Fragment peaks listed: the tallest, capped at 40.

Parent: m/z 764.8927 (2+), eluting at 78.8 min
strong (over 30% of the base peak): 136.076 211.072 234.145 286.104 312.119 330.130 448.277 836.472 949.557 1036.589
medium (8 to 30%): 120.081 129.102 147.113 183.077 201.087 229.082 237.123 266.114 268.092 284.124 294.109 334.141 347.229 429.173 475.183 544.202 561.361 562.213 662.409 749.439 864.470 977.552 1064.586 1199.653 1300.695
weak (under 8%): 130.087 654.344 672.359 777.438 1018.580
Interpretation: [Delta:H(2)C(2)]-DSTYSLSSTLTLSK
Chance of being right: 0.90
Mass error: +2.6 ppm | Bonds covered: 12 of 13 | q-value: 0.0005 | Measured neutral mass: 1527.771 Da
Peak identities:
312.119  b3-H2O+
1036.589  y10+
836.472  y8+
136.076  imm. Y
211.072  b2-H2O+
330.130  b3+
949.557  y9+
448.277  y4+
234.145  y2+
201.087  a2+
1199.653  y11+
562.213  b5-H2O+
749.439  y7+
229.082  b2+
347.229  y3+
475.183  b4-H2O+
129.102  y1-H2O+
147.113  y1+
662.409  y6+
561.361  y5+
1300.695  y12+
1018.580  y10-H2O+
130.087  y1-NH3+

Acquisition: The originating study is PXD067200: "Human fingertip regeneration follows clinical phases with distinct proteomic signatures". The sample analysed here came from Homo sapiens. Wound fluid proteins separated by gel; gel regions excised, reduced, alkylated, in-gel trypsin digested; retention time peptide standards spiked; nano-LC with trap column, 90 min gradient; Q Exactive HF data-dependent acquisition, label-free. The sample: material: wound fluid; clinical group: fingertip amputation wound; treatment: silicone finger cap. The proteins had been digested by trypsin. Spectrometer: Q Exactive HF.